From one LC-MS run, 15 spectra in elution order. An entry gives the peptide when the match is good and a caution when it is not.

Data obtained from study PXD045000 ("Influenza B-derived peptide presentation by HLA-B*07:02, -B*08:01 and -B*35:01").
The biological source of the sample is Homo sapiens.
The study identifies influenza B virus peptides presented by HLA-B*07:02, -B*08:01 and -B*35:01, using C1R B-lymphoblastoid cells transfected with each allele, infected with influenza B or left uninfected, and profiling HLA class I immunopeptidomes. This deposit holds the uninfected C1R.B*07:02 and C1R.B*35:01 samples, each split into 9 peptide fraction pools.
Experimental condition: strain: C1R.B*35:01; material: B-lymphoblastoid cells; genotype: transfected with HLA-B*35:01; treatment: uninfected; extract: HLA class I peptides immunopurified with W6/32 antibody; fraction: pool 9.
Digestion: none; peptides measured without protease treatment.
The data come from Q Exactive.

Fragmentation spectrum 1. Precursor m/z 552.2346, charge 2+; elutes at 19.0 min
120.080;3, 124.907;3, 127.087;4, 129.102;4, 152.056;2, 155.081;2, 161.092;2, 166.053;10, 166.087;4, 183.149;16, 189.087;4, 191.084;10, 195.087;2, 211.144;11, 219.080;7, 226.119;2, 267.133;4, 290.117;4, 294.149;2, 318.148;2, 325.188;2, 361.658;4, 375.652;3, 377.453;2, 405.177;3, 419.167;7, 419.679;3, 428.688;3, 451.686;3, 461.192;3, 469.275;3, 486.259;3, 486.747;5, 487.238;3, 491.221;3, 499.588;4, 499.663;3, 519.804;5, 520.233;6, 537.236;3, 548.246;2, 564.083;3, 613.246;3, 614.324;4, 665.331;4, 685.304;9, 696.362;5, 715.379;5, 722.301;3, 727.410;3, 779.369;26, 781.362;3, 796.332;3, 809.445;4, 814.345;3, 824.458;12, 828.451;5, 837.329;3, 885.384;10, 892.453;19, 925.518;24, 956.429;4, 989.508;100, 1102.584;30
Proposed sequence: none found

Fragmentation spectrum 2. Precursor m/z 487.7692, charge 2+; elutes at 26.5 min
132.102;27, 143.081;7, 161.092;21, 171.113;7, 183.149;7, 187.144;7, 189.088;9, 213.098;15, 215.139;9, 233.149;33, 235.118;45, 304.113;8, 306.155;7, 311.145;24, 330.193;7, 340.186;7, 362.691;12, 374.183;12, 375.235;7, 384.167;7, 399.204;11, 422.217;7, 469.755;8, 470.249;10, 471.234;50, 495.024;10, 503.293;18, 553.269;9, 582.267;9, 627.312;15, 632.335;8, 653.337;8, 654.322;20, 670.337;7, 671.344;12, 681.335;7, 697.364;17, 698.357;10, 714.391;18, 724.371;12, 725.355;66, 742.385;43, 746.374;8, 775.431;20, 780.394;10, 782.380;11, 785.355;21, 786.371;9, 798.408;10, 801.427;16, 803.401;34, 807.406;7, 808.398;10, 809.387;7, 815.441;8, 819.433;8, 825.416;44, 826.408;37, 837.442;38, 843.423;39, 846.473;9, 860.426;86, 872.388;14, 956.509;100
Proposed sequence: QAVRDTATL
Probability: 90%
Identified fragments: 132.102 y1 | 215.139 y2-H2O | 233.149 y2 | 362.691 b7-H2O++ | 422.217 b8++ | 553.269 b5-NH3 | 653.337 b6-H2O | 654.322 b6-NH3 | 671.344 b6 | 714.391 a7 | 724.371 b7-H2O | 725.355 b7-NH3 | 742.385 b7 | 775.431 y7 | 815.441 a8 | 825.416 b8-H2O | 826.408 b8-NH3 | 843.423 b8 | 846.473 y8

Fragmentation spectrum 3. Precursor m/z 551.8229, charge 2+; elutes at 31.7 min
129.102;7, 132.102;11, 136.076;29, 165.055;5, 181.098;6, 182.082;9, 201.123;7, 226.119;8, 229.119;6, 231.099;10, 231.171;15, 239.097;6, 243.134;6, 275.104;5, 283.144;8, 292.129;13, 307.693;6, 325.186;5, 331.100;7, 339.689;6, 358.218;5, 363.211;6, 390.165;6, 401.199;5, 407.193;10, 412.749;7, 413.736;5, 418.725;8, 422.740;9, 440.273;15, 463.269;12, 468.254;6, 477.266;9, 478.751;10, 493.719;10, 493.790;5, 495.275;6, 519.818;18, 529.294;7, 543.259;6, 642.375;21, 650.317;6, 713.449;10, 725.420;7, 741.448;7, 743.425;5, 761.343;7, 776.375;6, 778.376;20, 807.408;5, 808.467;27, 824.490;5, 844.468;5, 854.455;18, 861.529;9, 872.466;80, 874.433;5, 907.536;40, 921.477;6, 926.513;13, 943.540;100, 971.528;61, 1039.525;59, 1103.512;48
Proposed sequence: M[Oxidation]PRKITEVL
Probability: 95%
Identified fragments: 132.102 y1 | 181.098 b2-CH4SO | 231.171 y2 | 363.211 b6-H2O++ | 401.199 b3 | 477.266 b8-H2O++ | 519.818 parent-CH4SO++ | 529.294 b4 | 642.375 b5 | 725.420 b6-H2O | 743.425 b6 | 808.467 b7-CH4SO | 844.468 a7 | 854.455 b7-H2O | 872.466 b7 | 907.536 b8-CH4SO | 943.540 a8 | 971.528 b8

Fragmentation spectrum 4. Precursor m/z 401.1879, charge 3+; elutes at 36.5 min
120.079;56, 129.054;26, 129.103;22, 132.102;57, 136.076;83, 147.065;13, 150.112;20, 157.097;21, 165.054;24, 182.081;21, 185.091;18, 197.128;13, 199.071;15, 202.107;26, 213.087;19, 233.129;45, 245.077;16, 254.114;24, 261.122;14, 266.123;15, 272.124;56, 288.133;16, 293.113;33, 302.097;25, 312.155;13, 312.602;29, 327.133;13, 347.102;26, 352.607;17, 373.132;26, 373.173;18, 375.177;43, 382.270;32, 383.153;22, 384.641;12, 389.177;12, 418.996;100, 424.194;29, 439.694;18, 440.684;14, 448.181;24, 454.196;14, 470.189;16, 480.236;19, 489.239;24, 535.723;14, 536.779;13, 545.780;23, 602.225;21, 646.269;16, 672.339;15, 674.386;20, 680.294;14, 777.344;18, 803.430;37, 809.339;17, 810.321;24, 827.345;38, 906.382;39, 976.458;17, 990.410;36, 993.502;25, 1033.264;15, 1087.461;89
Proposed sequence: unidentified

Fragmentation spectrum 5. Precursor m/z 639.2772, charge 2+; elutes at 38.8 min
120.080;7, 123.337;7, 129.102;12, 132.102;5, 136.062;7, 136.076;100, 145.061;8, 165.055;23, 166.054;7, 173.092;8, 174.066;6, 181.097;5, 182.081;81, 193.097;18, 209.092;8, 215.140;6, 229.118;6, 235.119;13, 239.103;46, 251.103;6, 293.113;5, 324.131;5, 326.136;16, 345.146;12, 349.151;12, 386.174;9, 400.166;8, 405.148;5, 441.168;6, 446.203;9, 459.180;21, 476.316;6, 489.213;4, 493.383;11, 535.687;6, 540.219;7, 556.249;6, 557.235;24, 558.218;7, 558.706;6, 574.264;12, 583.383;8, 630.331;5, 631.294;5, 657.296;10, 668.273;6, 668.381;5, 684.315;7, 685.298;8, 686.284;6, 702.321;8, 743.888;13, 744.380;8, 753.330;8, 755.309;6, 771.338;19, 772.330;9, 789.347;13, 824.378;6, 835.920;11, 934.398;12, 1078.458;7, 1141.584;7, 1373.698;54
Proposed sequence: QPYGQQSYSGY
Probability: 99%
Identified fragments: 136.076 Imm-Y | 145.061 internal SG | 182.081 y1 | 209.092 b2-NH3 | 239.103 y2 | 251.103 internal SY | 326.136 y3 | 349.151 internal YGQ | 446.203 b4 | 556.249 b5-H2O | 557.235 b5-NH3 | 558.218 y5-H2O | 574.264 b5 | 684.315 b6-H2O | 685.298 b6-NH3 | 686.284 y6-H2O | 702.321 b6 | 771.338 b7-H2O | 772.330 b7-NH3 | 789.347 b7 | 934.398 b8-H2O | 1078.458 b10-H2O

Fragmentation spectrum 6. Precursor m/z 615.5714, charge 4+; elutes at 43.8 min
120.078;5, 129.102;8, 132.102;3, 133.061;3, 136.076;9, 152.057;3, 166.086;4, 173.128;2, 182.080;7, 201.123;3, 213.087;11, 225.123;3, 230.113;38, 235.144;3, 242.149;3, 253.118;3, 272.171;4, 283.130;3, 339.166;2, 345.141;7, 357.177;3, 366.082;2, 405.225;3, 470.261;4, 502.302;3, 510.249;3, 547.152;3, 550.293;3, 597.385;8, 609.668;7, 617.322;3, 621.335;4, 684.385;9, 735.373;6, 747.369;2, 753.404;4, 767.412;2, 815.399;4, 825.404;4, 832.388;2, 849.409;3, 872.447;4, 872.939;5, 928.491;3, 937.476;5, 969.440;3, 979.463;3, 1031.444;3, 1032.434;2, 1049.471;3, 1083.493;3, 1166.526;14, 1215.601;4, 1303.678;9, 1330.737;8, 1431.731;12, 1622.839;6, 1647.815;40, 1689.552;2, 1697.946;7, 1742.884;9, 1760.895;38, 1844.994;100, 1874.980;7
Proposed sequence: GPIHKNQKDDVAQTDLLQIDPN
Probability: 90%
Identified fragments: 133.061 y1 | 213.087 y2-NH3 | 230.113 y2 | 345.141 y3 | 357.177 internal QID | 405.225 b4 | 470.261 internal DLLQ | 815.399 b15-H2O++ | 872.447 b16-NH3++ | 928.491 b17-H2O++ | 1215.601 b11-NH3 | 1303.678 b12 | 1431.731 b13 | 1647.815 b15 | 1742.884 b16-H2O | 1760.895 b16

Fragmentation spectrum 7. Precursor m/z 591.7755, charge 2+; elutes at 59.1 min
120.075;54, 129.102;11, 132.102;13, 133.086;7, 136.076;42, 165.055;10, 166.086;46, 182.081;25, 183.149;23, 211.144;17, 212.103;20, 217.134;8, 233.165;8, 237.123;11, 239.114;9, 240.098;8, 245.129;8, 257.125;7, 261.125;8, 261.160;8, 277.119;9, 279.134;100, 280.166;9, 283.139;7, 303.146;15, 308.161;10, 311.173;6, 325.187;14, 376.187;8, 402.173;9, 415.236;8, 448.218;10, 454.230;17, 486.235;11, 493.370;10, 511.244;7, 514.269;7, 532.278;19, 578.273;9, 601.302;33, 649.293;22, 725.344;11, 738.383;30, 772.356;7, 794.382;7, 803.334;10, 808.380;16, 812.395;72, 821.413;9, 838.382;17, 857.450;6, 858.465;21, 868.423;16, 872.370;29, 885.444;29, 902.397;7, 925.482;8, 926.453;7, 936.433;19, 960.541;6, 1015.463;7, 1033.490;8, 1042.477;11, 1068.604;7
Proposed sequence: NPVM[Oxidation]FFQHF
Probability: 90%
Identified fragments: 166.086 y1 | 212.103 b2 | 303.146 y2 | 311.173 b3 | 578.273 y4 | 725.344 y5 | 808.380 y6-CH4SO | 872.370 y6

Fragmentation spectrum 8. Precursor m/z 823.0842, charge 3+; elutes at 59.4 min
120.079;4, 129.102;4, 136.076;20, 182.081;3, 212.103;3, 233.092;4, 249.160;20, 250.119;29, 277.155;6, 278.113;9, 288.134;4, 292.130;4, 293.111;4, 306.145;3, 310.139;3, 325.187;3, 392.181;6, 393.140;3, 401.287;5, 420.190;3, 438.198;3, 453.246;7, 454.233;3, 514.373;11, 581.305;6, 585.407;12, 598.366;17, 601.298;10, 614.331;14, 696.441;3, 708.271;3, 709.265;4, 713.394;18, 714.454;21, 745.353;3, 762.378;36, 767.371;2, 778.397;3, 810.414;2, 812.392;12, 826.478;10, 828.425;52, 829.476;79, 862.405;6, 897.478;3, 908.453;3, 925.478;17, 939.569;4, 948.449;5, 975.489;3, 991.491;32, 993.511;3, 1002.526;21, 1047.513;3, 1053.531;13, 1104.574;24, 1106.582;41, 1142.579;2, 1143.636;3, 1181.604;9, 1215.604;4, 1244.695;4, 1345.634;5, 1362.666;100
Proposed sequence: unknown

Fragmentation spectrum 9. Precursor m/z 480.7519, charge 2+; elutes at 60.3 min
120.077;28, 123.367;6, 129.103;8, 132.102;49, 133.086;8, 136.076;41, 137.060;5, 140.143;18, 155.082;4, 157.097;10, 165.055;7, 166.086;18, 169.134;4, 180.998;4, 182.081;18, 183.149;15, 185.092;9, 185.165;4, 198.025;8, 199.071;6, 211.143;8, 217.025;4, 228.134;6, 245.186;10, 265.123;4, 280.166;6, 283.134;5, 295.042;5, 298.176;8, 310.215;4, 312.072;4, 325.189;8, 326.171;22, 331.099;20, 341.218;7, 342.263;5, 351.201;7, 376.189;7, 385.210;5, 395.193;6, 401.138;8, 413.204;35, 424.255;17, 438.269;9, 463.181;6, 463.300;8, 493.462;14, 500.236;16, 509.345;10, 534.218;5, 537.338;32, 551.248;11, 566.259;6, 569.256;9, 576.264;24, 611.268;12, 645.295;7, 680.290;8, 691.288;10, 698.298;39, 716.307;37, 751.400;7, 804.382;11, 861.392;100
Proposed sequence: SPIDSSELL
Probability: 95%
Identified fragments: 132.102 y1 | 157.097 a2 | 185.092 b2 | 245.186 y2 | 280.166 b3-H2O | 298.176 b3 | 326.171 internal PID | 385.210 a4 | 395.193 b4-H2O | 413.204 b4 | 500.236 b5 | 569.256 b6-H2O | 698.298 b7-H2O | 716.307 b7

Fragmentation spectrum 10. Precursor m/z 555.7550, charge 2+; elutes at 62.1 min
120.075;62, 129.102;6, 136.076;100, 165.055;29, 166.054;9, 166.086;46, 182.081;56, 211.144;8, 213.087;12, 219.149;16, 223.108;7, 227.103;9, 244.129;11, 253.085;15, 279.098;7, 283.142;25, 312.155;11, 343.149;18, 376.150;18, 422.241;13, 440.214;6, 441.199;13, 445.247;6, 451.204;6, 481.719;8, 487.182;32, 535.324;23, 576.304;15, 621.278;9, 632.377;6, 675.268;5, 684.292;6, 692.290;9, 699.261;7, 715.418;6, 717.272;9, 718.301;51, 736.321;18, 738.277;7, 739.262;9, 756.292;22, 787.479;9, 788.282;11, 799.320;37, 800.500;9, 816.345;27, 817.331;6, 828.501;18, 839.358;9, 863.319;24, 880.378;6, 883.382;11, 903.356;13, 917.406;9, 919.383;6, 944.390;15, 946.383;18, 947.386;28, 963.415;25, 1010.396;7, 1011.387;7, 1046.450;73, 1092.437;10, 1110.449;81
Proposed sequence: EPYDPDVLY
Probability: 85%
Identified fragments: 136.076 Imm-Y | 182.081 y1 | 227.103 b2 | 487.182 b4-H2O | 699.261 b6-H2O | 717.272 b6 | 816.345 b7

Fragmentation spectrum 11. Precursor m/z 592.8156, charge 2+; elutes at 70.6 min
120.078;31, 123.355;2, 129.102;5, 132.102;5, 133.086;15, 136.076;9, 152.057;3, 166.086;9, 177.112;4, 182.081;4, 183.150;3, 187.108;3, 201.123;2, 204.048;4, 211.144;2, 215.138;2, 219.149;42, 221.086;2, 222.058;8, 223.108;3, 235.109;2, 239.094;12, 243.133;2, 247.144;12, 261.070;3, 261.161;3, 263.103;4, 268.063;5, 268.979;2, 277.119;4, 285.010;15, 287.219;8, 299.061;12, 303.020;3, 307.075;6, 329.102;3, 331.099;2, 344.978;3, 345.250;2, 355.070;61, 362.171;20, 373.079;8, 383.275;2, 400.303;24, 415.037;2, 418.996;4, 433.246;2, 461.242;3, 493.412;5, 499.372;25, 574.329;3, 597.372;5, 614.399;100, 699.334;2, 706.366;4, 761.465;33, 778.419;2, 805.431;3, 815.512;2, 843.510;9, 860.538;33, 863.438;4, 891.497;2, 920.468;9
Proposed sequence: no reliable match

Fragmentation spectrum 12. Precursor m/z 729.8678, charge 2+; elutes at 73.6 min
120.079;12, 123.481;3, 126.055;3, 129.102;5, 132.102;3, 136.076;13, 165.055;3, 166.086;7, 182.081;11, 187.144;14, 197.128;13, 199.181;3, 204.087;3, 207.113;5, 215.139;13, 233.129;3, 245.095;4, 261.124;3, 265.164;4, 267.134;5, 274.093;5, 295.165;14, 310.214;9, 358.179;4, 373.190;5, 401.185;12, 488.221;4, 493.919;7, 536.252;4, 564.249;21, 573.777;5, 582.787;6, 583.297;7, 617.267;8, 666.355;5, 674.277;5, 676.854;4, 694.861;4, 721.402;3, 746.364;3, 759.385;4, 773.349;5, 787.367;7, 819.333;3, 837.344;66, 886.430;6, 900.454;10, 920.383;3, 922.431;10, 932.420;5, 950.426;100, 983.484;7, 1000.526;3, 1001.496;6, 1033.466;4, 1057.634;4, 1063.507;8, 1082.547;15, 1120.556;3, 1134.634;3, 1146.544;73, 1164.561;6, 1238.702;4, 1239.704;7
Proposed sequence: YPM[Oxidation]GVSGELLTIY
Probability: 98%
Identified fragments: 136.076 Imm-Y | 182.081 y1 | 187.144 internal LT-CO | 197.128 internal LT-H2O | 215.139 internal LT | 233.129 a2 | 245.095 internal PM[Oxidation] | 261.124 b2 | 295.165 y2 | 401.185 internal PM[Oxidation]GV | 536.252 a5 | 564.249 b5 | 773.349 b8-CH4SO | 819.333 b8-H2O | 837.344 b8 | 886.430 b9-CH4SO | 922.431 a9 | 932.420 b9-H2O | 950.426 b9 | 1063.507 b10 | 1146.544 b11-H2O | 1164.561 b11

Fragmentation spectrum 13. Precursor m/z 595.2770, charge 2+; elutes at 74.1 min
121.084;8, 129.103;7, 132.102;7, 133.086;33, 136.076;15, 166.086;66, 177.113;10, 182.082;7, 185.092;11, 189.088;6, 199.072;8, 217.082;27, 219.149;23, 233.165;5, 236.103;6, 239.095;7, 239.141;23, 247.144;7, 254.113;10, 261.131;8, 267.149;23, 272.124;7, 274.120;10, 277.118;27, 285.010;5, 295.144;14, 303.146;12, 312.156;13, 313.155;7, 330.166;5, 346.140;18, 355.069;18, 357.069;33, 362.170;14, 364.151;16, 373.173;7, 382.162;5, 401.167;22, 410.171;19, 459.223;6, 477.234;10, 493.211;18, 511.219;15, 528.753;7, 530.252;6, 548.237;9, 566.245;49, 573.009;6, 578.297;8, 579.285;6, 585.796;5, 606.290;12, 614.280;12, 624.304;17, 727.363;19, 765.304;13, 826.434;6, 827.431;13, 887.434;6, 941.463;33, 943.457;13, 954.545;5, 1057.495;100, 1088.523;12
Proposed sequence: FFDTLPSSEF
Probability: 95%
Identified fragments: 166.086 y1 | 254.113 internal PSS-H2O | 267.149 a2 | 272.124 internal PSS | 277.118 y2-H2O | 295.144 b2 | 312.156 internal DTL-H2O | 330.166 internal DTL | 364.151 y3-H2O | 382.162 y3 | 401.167 internal PSSE | 410.171 b3 | 477.234 internal FDTL | 493.211 b4-H2O | 511.219 b4 | 548.237 y5-H2O | 566.245 y5 | 606.290 b5-H2O | 624.304 b5

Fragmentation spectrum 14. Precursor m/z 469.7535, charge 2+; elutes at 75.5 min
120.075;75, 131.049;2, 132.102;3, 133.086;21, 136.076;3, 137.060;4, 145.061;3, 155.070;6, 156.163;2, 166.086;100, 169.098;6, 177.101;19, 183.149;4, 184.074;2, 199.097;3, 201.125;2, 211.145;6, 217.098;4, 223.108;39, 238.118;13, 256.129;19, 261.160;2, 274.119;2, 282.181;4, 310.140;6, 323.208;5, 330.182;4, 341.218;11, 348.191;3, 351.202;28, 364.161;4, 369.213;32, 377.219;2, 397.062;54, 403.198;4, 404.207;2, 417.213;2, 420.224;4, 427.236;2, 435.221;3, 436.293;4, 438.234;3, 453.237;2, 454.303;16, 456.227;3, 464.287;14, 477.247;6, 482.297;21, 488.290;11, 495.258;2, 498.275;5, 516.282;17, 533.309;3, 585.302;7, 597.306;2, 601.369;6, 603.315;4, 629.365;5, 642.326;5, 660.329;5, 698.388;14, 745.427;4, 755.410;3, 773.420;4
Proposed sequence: IPASLFSGF
Probability: 75%
Next best: PASLFSGFL - 15%; PASLFIGSF - 5%
Identified fragments for the leading candidate: 145.061 internal SG | 166.086 y1 | 169.098 internal PA | 183.149 a2 | 201.125 internal SL | 211.145 b2 | 223.108 y2 | 238.118 internal PAS-H2O | 256.129 internal PAS | 261.160 internal LF | 282.181 b3 | 310.140 y3 | 330.182 internal SLF-H2O | 341.218 a4 | 348.191 internal SLF | 351.202 b4-H2O | 369.213 b4 | 435.221 internal SLFS | 454.303 a5 | 464.287 b5-H2O | 482.297 b5 | 516.282 internal PASLF | 601.369 a6 | 603.315 internal PASLFS | 629.365 b6 | 698.388 b7-H2O | 745.427 a8 | 755.410 b8-H2O | 773.420 b8

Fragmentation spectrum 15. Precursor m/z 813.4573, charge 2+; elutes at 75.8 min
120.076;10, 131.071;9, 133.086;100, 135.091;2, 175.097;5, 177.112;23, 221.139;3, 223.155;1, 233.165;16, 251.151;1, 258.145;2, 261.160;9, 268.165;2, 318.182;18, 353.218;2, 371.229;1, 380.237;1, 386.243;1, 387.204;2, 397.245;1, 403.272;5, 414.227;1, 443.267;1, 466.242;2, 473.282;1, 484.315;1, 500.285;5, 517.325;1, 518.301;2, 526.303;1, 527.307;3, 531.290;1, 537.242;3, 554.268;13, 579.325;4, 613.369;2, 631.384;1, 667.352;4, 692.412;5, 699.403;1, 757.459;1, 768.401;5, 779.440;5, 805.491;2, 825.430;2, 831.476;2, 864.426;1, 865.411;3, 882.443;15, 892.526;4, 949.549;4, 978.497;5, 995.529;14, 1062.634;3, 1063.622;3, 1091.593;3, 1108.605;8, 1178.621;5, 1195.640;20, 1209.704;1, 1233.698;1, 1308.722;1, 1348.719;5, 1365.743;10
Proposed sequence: FLGLSLLNTLHIGNN
Probability: 99%
Identified fragments: 223.155 internal LH-CO | 233.165 a2 | 251.151 internal LH | 258.145 internal GLS | 261.160 b2 | 318.182 b3 | 371.229 internal LGLS | 466.242 internal NTLH | 500.285 b5-H2O | 518.301 b5 | 537.242 y5-NH3 | 554.268 y5 | 613.369 b6-H2O | 631.384 b6 | 667.352 y6 | 768.401 y7 | 864.426 y8-H2O | 865.411 y8-NH3 | 882.443 y8 | 978.497 y9-NH3 | 995.529 y9 | 1091.593 y10-NH3 | 1108.605 y10 | 1178.621 y11-NH3 | 1195.640 y11 | 1209.704 b11 | 1308.722 y12 | 1348.719 y13-NH3 | 1365.743 y13